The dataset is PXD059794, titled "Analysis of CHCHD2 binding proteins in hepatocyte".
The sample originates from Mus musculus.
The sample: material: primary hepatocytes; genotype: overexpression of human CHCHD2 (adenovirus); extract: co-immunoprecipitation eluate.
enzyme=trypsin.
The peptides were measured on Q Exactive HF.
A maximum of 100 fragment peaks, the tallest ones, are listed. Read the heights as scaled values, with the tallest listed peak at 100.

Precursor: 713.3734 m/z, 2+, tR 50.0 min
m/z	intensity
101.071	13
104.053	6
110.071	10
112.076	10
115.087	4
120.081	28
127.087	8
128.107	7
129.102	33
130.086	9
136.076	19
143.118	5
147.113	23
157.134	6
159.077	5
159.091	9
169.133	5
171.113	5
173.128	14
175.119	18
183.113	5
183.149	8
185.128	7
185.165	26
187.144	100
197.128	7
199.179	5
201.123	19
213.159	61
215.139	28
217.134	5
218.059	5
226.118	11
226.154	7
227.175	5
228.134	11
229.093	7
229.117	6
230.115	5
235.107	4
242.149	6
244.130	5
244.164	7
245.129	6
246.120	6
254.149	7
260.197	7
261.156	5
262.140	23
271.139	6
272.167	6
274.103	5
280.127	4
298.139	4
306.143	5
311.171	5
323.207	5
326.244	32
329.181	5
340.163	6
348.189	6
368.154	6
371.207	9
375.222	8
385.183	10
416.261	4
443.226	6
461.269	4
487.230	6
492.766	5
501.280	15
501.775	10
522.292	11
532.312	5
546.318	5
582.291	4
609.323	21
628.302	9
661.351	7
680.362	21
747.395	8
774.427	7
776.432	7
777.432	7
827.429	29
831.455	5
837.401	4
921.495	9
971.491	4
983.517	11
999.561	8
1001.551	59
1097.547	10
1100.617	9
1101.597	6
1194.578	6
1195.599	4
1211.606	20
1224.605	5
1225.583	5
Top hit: TLNNRFASFIDK [probable, 90%]
Modifications: none | Chemical formula: C64H100N18O19 | Theoretical neutral mass: 1424.7412 Da | Backbone bonds with an ion: 10 of 11 | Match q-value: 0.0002 | Organism: Mus musculus | Measured neutral mass: 1424.732 Da
Assigned peaks: 147.113 is y1, 262.140 is y2, 375.222 is y3, 522.292 is y4, 609.323 is y5, 680.362 is y6, 827.429 is y7, 1211.606 is y10, 215.139 is b2, 329.181 is b3, 443.226 is b4, 129.102 is y1-H2O, 130.086 is y1-NH3, 244.130 is y2-H2O, 1194.578 is y10-NH3, 197.128 is b2-H2O, 311.171 is b3-H2O, 187.144 is a2, 306.143 is internal-FAS, 348.189 is internal-SFI, 120.081 is Imm-F